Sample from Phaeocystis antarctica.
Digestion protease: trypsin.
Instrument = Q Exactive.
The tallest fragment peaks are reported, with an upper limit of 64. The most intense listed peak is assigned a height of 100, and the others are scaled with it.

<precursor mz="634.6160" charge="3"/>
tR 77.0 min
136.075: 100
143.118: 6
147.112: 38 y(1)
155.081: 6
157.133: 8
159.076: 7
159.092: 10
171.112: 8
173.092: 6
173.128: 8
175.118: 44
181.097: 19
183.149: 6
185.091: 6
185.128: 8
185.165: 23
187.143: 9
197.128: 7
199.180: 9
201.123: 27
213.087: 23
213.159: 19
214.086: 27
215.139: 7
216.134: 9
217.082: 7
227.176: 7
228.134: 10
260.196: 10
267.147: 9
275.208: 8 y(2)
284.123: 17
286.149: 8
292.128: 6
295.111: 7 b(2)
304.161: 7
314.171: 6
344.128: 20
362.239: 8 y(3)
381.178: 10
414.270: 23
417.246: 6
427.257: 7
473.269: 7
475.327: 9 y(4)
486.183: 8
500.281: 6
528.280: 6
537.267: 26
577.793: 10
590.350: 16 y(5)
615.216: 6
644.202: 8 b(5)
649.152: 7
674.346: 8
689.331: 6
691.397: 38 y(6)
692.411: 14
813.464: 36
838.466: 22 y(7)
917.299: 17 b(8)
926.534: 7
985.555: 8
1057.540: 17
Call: FM(ox)M(ox)SDASDFFTDLSKK, 0.99
Mods: oxidation on M2 and oxidation on M3; Formula: C83H124N18O29S2; Bond coverage: 10 of 15; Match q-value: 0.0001; Protein match: Uncharacterized protein (PANT1444_LOCUS8361, A0A7S0HLR3); Position in protein: 106-121